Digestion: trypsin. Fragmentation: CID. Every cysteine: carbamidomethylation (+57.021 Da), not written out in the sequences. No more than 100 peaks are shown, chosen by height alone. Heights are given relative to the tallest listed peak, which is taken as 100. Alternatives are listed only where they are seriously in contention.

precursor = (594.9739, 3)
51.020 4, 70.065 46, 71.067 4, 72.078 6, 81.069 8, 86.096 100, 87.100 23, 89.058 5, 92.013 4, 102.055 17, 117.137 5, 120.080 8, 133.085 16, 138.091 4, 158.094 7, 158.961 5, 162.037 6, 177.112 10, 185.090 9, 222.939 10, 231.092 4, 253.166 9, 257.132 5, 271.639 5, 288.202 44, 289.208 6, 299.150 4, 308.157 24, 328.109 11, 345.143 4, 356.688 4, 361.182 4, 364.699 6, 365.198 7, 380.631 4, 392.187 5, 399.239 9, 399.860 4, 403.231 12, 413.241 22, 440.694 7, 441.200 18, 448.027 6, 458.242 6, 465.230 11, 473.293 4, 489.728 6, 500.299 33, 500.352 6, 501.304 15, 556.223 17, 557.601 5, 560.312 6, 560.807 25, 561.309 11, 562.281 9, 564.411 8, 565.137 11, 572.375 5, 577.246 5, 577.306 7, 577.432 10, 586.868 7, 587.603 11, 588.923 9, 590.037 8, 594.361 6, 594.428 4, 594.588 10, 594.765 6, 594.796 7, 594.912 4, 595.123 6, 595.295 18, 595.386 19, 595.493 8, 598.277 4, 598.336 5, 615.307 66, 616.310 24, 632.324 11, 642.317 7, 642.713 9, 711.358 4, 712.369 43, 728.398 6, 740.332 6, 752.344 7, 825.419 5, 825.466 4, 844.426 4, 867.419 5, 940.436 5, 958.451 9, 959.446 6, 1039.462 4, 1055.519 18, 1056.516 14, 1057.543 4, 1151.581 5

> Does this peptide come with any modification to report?
None to report.

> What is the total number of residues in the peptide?
15 amino acid residues.

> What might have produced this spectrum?
RFPVPDLDDLPDDLR, probability 99%

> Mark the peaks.
immonium P	70.065
immonium P 13C	71.067
immonium L/I	86.096
immonium L/I 13C	87.100
immonium F	120.080
y1-NH3	158.094
y2	288.202
y2 13C	289.208
y5-H2O++	299.150
y5++	308.157
b6++	356.688
y6++	364.699
y3	403.231
b7++	413.241
int. PDLD	441.200
b4	500.299
b4 13C	501.304
int. PDLDD	556.223
y5-NH3	598.277
y5	615.307
y5 13C	616.310
y11++	642.317
y6-NH3	711.358
b6	712.369
y6	728.398
y7-H2O	825.419
b7	825.466
y8-H2O	940.436
y8	958.451
b9	1055.519
b9 13C	1056.516
b10-NH3	1151.581

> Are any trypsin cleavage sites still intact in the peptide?
Missed after R1; count 1.

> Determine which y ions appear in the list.
y2, y3, y5, y6, y8 and y11.